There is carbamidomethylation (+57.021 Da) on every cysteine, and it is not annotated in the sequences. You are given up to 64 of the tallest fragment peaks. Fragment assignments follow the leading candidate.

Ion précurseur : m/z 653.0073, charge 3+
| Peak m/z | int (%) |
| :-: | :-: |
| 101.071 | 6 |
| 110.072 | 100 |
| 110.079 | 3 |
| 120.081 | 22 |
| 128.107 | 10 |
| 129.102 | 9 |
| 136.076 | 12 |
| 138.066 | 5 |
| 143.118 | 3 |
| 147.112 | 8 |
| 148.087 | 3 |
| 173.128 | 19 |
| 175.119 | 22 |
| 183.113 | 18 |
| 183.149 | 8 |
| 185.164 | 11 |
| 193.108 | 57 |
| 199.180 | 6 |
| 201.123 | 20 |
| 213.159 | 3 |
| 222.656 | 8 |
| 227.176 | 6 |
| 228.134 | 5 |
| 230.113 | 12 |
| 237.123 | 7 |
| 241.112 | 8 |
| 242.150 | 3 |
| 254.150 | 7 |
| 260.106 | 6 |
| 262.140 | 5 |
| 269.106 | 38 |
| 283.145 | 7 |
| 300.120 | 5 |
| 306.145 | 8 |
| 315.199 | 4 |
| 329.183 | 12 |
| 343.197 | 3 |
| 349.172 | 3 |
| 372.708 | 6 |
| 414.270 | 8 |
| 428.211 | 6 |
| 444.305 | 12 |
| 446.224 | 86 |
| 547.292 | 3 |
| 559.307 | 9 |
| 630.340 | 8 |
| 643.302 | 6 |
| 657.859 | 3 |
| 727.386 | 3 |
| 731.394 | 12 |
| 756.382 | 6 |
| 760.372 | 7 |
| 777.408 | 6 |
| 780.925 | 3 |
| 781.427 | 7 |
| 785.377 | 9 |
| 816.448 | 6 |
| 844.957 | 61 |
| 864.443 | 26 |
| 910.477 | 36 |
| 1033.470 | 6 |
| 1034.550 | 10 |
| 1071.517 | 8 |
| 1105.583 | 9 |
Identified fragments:
m/z 101.071: imm. Q
m/z 110.072: imm. H
m/z 120.081: imm. F
m/z 175.119: y1
m/z 199.180: LL-CO internal
m/z 222.656: y3++
m/z 227.176: LL internal
m/z 228.134: GAV internal
m/z 241.112: a2
m/z 260.106: MGA internal
m/z 269.106: b2
m/z 372.708: y7++
m/z 444.305: y3
m/z 643.302: b6
m/z 657.859: y12++
m/z 727.386: y7-NH3
m/z 731.394: y13++
m/z 756.382: b7
m/z 780.925: y14++
m/z 816.448: y15++
m/z 844.957: y16++
m/z 910.477: y17++
m/z 1071.517: y10-NH3
Rank 1: HMGAVFLLSQEAGGDLRR
ID confidence: 0.99
Modifications: none; Elemental formula: C84H137N27O25S; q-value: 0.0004; Observed mass: 1956.000 Da; Residues the ladder does not order: L8-E11, A12-D15, L16-R17
Another precursor seems to contribute: VTAGISFAIPSDK [z=2] - y1 147.112, b2 201.123, y2 262.140, b4 329.183, y3 349.172, y4 446.224, y5 559.307, y8 864.443, y10 1034.550, y11 1105.583

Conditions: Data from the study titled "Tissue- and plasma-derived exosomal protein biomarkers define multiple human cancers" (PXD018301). Species listed for the study: Homo sapiens and Mus musculus. The study profiles the proteome of exosomes and exomeres from cancer cell lines, tissue explants, plasma and other bodily fluids to find pan-exosome markers and cancer-specific exosomal protein biomarkers. The sample: material: exosomes from cell culture supernatant; extract: sequential ultracentrifugation, tryptic digest. The proteins underwent trypsin digestion. The spectra were recorded with HCD fragmentation.